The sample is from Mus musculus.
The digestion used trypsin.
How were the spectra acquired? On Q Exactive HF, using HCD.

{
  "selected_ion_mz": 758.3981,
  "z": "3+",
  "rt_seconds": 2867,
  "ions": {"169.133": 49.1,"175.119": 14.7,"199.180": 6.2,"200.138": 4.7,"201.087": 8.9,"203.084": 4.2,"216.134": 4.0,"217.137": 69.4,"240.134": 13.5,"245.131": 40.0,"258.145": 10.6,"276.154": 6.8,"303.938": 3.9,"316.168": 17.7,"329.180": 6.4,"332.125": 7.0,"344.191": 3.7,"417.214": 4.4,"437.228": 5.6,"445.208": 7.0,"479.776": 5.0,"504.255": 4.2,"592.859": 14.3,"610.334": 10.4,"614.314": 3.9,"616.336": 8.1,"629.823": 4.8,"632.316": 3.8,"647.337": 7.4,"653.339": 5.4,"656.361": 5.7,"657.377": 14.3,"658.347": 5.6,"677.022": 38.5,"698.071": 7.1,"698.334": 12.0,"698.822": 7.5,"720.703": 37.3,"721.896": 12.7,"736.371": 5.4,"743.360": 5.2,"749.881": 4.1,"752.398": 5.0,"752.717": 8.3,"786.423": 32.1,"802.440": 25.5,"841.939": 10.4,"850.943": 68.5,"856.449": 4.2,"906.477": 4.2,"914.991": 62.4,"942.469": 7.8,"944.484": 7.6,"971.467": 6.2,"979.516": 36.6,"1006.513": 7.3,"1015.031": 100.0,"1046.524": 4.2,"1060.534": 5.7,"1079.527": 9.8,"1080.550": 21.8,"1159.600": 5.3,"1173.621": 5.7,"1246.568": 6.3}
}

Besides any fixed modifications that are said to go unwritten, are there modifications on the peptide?
No, none.

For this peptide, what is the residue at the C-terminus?
Arginine [R].

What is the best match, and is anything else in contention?
IMAEKEEEELLRPVTTTQR, 99%

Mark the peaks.
175.119: y1
201.087: int AE
203.084: int MA
217.137: a2
240.134: int EK-H2O
245.131: b2
258.145: int EK
316.168: b3
329.180: int AEK
332.125: int MAE
344.191: y6-H2O(2+)
417.214: a4
445.208: b4
479.776: y8(2+)
592.859: y10(2+)
653.339: y16(3+)
657.377: y11(2+)
677.022: y17(3+)
720.703: y18(3+)
721.896: y12(2+)
736.371: b12(2+)
752.398: parent-H2O(3+)
752.717: parent-NH3(3+)
786.423: y13(2+)
802.440: y7
841.939: y14-H2O(2+)
850.943: y14(2+)
906.477: y15-NH3(2+)
914.991: y15(2+)
979.516: y16(2+)
1006.513: y17-NH3(2+)
1015.031: y17(2+)
1080.550: y18(2+)